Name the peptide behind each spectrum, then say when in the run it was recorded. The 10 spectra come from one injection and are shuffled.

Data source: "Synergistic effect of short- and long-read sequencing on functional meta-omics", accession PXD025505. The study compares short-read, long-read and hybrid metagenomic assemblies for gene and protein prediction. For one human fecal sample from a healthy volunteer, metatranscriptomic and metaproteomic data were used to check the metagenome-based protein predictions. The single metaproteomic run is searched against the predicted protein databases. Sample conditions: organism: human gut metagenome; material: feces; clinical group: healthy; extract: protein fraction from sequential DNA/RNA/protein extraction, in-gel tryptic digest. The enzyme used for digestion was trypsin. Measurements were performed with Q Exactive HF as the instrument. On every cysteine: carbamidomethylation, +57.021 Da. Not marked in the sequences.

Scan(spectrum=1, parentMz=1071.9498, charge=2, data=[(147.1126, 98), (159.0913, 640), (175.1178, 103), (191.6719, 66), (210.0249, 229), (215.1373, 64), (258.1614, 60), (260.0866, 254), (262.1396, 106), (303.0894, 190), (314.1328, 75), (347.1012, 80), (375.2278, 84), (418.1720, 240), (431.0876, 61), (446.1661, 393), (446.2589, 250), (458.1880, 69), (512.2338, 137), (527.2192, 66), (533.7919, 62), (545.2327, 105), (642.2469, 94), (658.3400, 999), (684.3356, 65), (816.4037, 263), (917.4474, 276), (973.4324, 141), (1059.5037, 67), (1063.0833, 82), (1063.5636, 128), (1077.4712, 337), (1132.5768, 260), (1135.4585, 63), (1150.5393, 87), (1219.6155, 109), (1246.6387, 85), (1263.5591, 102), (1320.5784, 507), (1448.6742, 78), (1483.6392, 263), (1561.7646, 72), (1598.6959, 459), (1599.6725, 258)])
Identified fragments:
- y1 +K, 147.1126
- y2 +D, 262.1396
- y3 +L, 375.2278
- y4 +A, 446.2589
- y6 +PD, 658.3400
- y8 +GT, 816.4037
- y9 +T, 917.4474
- y10 +C, 1077.4712
- y11 +W, 1263.5591
- y12 +G, 1320.5784
- y13 +Y, 1483.6392
- y14 +D, 1598.6959
- b3 +SGD, 260.0866
- b4 +W, 446.1661
- b5 +V, 545.2327
- b5-H2O, 527.2192
- b6-H2O, 642.2469
- a4, 418.1720
- internal TPD, 314.1328
- internal PDALD, 512.2338
- imm(W), 159.0913
Peptide: SGDWVDYGWCTGTPDALDK
Reliability: strong, 90%
Not ruled out: none in contention
RT: 80.8 min

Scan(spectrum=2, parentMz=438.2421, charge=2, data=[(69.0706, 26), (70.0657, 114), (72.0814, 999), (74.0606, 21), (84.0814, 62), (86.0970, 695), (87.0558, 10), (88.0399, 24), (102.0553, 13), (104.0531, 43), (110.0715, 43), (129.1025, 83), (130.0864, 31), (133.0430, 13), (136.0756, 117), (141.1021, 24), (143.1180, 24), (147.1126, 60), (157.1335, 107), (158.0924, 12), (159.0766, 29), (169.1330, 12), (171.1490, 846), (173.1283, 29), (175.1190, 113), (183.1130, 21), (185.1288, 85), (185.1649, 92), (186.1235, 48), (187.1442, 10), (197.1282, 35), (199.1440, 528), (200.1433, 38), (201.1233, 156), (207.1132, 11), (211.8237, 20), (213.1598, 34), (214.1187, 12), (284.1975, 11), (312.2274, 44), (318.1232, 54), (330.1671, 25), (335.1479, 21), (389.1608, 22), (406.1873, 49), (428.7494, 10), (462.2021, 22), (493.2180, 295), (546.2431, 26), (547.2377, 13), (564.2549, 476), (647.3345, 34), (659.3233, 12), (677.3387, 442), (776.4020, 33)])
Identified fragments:
- y1 +R, 175.1190
- y2 +C, 335.1479
- y3 +A, 406.1873
- y4 +S, 493.2180
- y5 +A, 564.2549
- y6 +I, 677.3387
- y7 +V, 776.4020
- b2 +VV, 199.1440
- b3 +I, 312.2274
- y1-NH3, 158.0924
- y2-NH3, 318.1232
- y3-NH3, 389.1608
- y5-H2O, 546.2431
- y6-H2O, 659.3233
- y6-H2O 2+, 330.1671
- a2, 171.1490
- internal IA-CO, 157.1335
- internal AS, 159.0766
- internal IA, 185.1288
- internal VI-CO, 185.1649
- internal VI, 213.1598
- internal VIA, 284.1975
- imm(V), 72.0814
- imm(L/I), 86.0970
- imm(C(cam)), 133.0430
Peptide: VVIASACR
Reliability: very strong, 99%
Not ruled out: none in contention
RT: 21.2 min

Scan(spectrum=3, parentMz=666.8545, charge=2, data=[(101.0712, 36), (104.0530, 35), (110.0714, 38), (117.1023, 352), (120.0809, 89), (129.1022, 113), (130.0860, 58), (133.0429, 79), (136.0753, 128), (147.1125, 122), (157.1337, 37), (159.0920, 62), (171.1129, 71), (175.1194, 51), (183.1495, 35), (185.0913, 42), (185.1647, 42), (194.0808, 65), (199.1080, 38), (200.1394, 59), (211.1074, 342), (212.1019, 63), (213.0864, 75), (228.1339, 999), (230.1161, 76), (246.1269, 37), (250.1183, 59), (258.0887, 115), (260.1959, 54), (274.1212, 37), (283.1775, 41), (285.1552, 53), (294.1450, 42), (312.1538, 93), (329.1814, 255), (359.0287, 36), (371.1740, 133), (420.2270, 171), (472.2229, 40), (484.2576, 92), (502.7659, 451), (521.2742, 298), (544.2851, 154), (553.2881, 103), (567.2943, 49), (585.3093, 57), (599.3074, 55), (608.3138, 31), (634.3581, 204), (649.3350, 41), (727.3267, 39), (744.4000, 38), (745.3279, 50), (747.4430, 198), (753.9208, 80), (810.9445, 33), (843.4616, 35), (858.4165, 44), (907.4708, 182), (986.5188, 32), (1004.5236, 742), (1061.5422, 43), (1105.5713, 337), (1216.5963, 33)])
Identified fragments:
- y1 +K, 147.1125
- y2 +I, 260.1959
- y3 +C, 420.2270
- y4 +T, 521.2742
- y5 +L, 634.3581
- y6 +L, 747.4430
- y7 +C, 907.4708
- y8 +P, 1004.5236
- y8 2+, 502.7659
- y9 +T, 1105.5713
- y9 2+, 553.2881
- b2 +VQ, 228.1339
- b3 +T, 329.1814
- y1-H2O, 129.1022
- y1-NH3, 130.0860
- y8-H2O, 986.5188
- y9-H2O 2+, 544.2851
- y10-NH3, 1216.5963
- y10-H2O 2+, 608.3138
- b2-NH3, 211.1074
- b3-NH3, 312.1538
- a2, 200.1394
- internal TP-CO, 171.1129
- internal TP, 199.1080
- internal CL-CO, 246.1269
- internal PC, 258.0887
- internal CL, 274.1212
- internal PCL, 371.1740
- internal TPCL, 472.2229
- internal PCLL, 484.2576
- internal PCLLT, 585.3093
- imm(Q), 101.0712
- imm(C(cam)), 133.0429
Peptide: VQTPCLLTCIK
Reliability: very strong, 99%
Not ruled out: none in contention
RT: 60.1 min

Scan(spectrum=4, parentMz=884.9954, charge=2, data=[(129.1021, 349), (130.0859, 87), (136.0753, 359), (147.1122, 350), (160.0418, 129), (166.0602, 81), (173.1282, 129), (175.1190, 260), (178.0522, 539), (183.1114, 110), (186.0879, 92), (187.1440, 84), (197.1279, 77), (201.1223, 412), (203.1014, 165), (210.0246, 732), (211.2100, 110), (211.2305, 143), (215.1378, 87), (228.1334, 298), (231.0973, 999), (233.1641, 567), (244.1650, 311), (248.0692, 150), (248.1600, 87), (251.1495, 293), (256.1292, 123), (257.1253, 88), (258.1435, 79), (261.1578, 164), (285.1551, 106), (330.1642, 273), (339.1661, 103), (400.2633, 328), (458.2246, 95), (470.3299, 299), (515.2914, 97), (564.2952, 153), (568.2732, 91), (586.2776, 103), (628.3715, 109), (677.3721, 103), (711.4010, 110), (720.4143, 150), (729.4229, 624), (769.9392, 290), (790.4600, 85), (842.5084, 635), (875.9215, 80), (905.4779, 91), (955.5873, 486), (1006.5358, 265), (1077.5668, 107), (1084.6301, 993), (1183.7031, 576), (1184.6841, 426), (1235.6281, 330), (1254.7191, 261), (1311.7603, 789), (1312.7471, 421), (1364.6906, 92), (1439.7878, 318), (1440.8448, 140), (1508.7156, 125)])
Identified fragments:
- y1 +K, 147.1122
- y2 +P, 244.1650
- y3 +R, 400.2633
- y4 +D, 515.2914
- y5 +I, 628.3715
- y6 +T, 729.4229
- y7 +I, 842.5084
- y8 +I, 955.5873
- y9 +E, 1084.6301
- y10 +V, 1183.7031
- y11 +A, 1254.7191
- y12 +G, 1311.7603
- y13 2+ +Q, 720.4143
- y14 2+ +V, 769.9392
- b2 +TE, 231.0973
- b3 +V, 330.1642
- b4 +Q, 458.2246
- b6 +GA, 586.2776
- y1-H2O, 129.1021
- y1-NH3, 130.0859
- y6-H2O, 711.4010
- b6-H2O, 568.2732
- a2, 203.1014
- internal QG, 186.0879
- internal IT-CO, 187.1440
- internal IT-H2O, 197.1279
- internal IT, 215.1378
- internal VQ, 228.1334
- internal QGA, 257.1253
- internal VQG, 285.1551
Peptide: TEVQGAVEIITIDRPK
Reliability: very strong, 99%
Not ruled out: none in contention
RT: 57.9 min

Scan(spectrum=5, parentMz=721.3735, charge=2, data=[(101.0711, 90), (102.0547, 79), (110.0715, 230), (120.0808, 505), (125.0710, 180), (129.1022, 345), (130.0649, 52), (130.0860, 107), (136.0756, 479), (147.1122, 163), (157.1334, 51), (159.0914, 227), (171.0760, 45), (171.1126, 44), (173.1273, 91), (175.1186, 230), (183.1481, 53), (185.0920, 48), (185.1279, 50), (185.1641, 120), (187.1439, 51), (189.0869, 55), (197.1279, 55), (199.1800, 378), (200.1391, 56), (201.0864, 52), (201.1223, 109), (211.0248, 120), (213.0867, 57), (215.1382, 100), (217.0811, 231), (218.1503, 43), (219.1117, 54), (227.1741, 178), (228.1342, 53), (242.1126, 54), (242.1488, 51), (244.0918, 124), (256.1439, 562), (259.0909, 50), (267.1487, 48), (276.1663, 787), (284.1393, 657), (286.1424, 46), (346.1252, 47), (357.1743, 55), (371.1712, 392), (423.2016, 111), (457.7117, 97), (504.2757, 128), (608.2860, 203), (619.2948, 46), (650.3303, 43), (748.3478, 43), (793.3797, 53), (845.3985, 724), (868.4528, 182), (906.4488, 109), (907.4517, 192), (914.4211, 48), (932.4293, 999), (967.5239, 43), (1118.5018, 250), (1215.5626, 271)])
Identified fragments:
- y1 +R, 175.1186
- y2 +T, 276.1663
- y4 +ID, 504.2757
- y5 +D, 619.2948
- y6 +E, 748.3478
- y7 +P, 845.3985
- y7 2+, 423.2016
- y8 +S, 932.4293
- y9 +W, 1118.5018
- y10 +P, 1215.5626
- y10 2+, 608.2860
- b2 +LL, 227.1741
- y8-H2O, 914.4211
- y8-H2O 2+, 457.7117
- a2, 199.1800
- internal SP, 185.0920
- internal DT-CO, 189.0869
- internal DT, 217.0811
- internal PW-CO, 256.1439
- internal PW, 284.1393
- internal PWS, 371.1712
- imm(E), 102.0547
- imm(W), 159.0914
Peptide: LLPWSPEDIDTR
Reliability: very strong, 99%
Not ruled out: none in contention
RT: 74.9 min

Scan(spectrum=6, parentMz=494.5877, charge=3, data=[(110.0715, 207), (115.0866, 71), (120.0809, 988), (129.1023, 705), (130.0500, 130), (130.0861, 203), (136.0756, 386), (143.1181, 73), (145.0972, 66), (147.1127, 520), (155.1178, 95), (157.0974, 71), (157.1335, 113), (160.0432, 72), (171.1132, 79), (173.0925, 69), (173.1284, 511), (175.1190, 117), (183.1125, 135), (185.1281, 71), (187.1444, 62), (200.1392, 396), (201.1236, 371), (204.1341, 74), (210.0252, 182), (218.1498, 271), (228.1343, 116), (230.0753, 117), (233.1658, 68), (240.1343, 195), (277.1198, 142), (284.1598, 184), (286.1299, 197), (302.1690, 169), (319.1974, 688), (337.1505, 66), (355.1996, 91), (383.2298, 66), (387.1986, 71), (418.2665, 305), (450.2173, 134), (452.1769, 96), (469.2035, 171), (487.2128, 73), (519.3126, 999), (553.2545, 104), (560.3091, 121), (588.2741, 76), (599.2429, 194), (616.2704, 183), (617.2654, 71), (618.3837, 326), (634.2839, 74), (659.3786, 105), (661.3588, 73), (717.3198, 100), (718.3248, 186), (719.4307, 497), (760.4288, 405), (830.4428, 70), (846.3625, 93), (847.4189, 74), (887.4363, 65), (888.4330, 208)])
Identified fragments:
- y1 +K, 147.1127
- y2 +A, 218.1498
- y3 +T, 319.1974
- y4 +V, 418.2665
- y5 +T, 519.3126
- y6 +V, 618.3837
- y7 +T, 719.4307
- b4, 487.2128
- b5 +F, 634.2839
- y1-H2O, 129.1023
- y1-NH3, 130.0861
- y2-H2O, 200.1392
- y2-NH3, 201.1236
- y3-NH3, 302.1690
- b2-H2O, 240.1343
- b4-H2O, 469.2035
- b5-H2O, 616.2704
- b7-H2O, 846.3625
- internal TA-CO, 145.0972
- internal TA, 173.0925
- internal DN, 230.0753
- internal FE, 277.1198
- imm(F), 120.0809
Peptide: EKDNFETVTVTAK
Reliability: very strong, 99%
Not ruled out: none in contention
RT: 32.2 min

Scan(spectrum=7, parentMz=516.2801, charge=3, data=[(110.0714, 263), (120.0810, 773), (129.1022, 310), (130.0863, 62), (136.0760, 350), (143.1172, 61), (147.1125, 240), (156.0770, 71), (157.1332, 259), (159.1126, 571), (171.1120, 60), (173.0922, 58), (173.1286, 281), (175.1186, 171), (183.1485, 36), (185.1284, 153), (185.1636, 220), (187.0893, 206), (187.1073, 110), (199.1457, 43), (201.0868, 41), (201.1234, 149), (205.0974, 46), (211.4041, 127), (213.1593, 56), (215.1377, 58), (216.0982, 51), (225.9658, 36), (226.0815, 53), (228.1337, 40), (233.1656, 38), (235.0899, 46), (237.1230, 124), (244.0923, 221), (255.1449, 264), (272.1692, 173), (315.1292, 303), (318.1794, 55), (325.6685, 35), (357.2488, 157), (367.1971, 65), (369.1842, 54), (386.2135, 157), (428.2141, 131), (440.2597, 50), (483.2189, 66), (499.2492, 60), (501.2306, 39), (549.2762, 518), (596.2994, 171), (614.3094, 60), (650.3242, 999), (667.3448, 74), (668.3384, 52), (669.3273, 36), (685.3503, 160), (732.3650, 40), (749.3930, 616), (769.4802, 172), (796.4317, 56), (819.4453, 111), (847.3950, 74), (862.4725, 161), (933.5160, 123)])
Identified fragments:
- y1 +R, 175.1186
- y2 +P, 272.1692
- y3 +N, 386.2135
- y4 +Y, 549.2762
- y5 +T, 650.3242
- y5 2+, 325.6685
- y6 +V, 749.3930
- y7 +I, 862.4725
- y8 +A, 933.5160
- b2 +SV, 187.1073
- b5 +NEA, 501.2306
- b6 +L, 614.3094
- b7 +A, 685.3503
- y2-NH3, 255.1449
- y3-NH3, 369.1842
- y6-NH3, 732.3650
- b5-H2O, 483.2189
- b6-H2O, 596.2994
- b7-H2O, 667.3448
- a2, 159.1126
- internal AL-CO, 157.1332
- internal EA-CO, 173.0922
- internal VT-CO, 173.1286
- internal AL, 185.1284
- internal IV-CO, 185.1636
- internal EA, 201.0868
- internal VT, 201.1234
- internal IV, 213.1593
- internal NE-CO, 216.0982
- internal NE-H2O, 226.0815
- internal NE, 244.0923
- internal NEA, 315.1292
- internal NEAL, 428.2141
- imm(Y), 136.0760
Peptide: SVNEALAIVTYNPR
Reliability: very strong, 99%
Not ruled out: none in contention
RT: 67.3 min

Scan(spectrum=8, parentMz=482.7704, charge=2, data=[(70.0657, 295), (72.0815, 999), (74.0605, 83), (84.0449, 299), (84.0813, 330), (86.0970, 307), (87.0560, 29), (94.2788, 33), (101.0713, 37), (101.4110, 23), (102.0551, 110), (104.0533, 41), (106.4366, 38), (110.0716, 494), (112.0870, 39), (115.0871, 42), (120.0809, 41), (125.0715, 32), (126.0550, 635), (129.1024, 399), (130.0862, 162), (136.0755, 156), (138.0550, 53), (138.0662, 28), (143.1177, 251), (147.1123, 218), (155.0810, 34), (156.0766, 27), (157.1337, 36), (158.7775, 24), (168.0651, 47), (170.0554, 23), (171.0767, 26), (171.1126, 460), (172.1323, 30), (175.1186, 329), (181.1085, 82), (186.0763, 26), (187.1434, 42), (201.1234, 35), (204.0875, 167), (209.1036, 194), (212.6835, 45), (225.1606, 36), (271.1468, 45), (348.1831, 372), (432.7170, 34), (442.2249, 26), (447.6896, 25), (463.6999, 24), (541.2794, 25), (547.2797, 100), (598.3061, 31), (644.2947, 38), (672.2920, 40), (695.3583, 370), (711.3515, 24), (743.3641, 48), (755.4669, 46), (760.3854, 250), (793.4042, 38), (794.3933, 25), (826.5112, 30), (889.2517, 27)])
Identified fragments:
- y1 +R, 175.1186
- y4 +HTQ, 541.2794
- y4 2+, 271.1468
- y5 +G, 598.3061
- y6 +P, 695.3583
- y6 2+, 348.1831
- b2 +VA, 171.1126
- a2, 143.1177
- internal PG, 155.0810
- imm(P), 70.0657
- imm(V), 72.0815
- imm(T), 74.0605
- imm(Q-NH3), 84.0449
- imm(Q), 101.0713
- imm(H), 110.0716
- imm(R-NH3), 112.0870
Peptide: VAVPGHTQR
Reliability: strong, 95%
Not ruled out: none in contention
RT: 14.6 min

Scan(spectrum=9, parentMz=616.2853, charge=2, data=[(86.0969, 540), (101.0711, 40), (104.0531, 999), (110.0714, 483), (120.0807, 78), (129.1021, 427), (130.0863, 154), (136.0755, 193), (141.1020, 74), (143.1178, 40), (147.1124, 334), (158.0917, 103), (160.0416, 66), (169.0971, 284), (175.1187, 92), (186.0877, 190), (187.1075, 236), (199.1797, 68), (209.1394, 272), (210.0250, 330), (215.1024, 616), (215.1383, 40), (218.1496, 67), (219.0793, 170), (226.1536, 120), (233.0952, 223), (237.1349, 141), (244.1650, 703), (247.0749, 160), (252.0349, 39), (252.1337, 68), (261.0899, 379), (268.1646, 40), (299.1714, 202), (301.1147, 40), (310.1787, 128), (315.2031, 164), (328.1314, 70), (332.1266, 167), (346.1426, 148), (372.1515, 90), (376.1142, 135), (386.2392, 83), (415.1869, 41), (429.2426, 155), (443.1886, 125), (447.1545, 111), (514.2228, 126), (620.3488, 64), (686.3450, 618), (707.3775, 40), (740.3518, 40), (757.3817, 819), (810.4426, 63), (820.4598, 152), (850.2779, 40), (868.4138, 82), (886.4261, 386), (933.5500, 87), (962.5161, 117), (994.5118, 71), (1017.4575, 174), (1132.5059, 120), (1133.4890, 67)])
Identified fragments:
- y1 +K, 147.1124
- y2 +P, 244.1650
- y3 +A, 315.2031
- y4 +N, 429.2426
- y7 +AGE, 686.3450
- y8 +A, 757.3817
- y9 +E, 886.4261
- y10 +M, 1017.4575
- b2 +VD, 215.1024
- b3 +M, 346.1426
- y1-H2O, 129.1021
- y1-NH3, 130.0863
- y2-H2O, 226.1536
- y8-NH3, 740.3518
- y9-H2O, 868.4138
- b3-H2O, 328.1314
- a2, 187.1075
- internal AP-CO, 141.1020
- internal NA-CO, 158.0917
- internal AP, 169.0971
- internal NA, 186.0877
- internal DM-CO, 219.0793
- internal ME-CO, 233.0952
- internal DM, 247.0749
- internal ME, 261.0899
- internal GEN, 301.1147
- internal MEA, 332.1266
- internal AGEN, 372.1515
- internal DME, 376.1142
- internal DMEA, 447.1545
- imm(M), 104.0531
Peptide: VDMEAAGENAPK
Reliability: very strong, 99%
Not ruled out: none in contention
RT: 28.3 min

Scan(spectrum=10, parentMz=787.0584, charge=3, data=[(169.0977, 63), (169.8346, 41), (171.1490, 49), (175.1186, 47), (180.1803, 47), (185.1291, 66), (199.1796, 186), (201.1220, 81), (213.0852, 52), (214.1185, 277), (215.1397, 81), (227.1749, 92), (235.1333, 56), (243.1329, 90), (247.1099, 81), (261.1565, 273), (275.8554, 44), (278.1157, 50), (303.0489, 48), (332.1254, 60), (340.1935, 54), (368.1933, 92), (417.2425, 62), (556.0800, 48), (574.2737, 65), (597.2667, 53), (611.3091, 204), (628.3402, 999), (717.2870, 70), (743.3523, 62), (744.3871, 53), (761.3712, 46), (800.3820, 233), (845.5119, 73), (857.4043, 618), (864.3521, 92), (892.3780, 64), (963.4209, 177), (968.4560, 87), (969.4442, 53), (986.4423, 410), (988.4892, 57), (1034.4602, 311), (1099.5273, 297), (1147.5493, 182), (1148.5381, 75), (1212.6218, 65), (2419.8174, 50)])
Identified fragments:
- y2 +NK, 261.1565
- y4 +GV, 417.2425
- y6 +PN, 628.3402
- y8 +GD, 800.3820
- y9 +G, 857.4043
- y10 +E, 986.4423
- y11 +L, 1099.5273
- y12 +I, 1212.6218
- b3 +AAA, 214.1185
- b8, 717.2870
- b9 +F, 864.3521
- b10 +V, 963.4209
- b11 +A, 1034.4602
- b12 +L, 1147.5493
- y6-NH3, 611.3091
- y10-H2O, 968.4560
- y10-NH3, 969.4442
- internal AL, 185.1291
- internal LI-CO, 199.1796
- internal DP, 213.0852
- internal LE-CO, 215.1397
- internal LI, 227.1749
- internal LE, 243.1329
- internal AME, 332.1254
- internal PNGV, 368.1933
Peptide: AAAMEGADFVALILEGGDPNGVNK
Reliability: very strong, 99%
Not ruled out: none in contention
RT: 105.8 min